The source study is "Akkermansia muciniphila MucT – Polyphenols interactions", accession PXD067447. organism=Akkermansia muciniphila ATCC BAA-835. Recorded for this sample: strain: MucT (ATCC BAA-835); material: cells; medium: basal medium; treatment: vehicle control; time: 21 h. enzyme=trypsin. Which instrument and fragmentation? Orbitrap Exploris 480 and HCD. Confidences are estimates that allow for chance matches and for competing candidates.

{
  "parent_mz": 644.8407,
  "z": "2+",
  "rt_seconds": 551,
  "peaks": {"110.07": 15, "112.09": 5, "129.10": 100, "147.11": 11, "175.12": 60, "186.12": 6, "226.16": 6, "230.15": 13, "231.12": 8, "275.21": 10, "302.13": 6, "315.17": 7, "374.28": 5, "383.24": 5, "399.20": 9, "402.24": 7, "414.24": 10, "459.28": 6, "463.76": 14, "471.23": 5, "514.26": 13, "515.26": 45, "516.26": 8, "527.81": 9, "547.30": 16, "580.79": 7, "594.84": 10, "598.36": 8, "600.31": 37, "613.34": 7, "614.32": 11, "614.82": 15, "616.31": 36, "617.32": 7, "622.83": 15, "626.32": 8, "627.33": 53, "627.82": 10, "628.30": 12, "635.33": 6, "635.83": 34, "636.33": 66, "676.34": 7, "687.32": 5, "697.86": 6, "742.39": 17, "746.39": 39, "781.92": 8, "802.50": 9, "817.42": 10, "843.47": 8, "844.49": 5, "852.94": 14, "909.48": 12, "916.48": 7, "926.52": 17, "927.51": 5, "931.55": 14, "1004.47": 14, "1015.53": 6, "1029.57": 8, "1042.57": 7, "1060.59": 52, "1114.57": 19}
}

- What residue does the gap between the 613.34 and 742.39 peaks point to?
  Measured gap 129.05 versus residue mass 129.04: a match to glutamate (E).

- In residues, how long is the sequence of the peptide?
  The peptide is 10 residues long.

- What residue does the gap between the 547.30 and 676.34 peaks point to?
  The observed gap, 129.04, agrees with the residue mass of glutamate (E), 129.04.

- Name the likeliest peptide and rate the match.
  KRFDEISTHR
Certainty: 99%

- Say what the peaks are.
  {"110.07": "imm H", "112.09": "imm R-17", "175.12": "y1", "547.30": "b4", "580.79": "y9^2", "613.34": "y5", "635.83": "parent-18^2", "636.33": "parent-17^2", "676.34": "b5", "742.39": "y6", "1004.47": "y8", "1114.57": "b9"}

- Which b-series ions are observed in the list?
  b4, b5 and b9.

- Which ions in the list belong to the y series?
  y1, y5, y6, y8 and y9.

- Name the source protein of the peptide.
  Rad50/SbcC-type AAA domain-containing protein (Amuc_0328, B2UMW2), residues 395 to 404.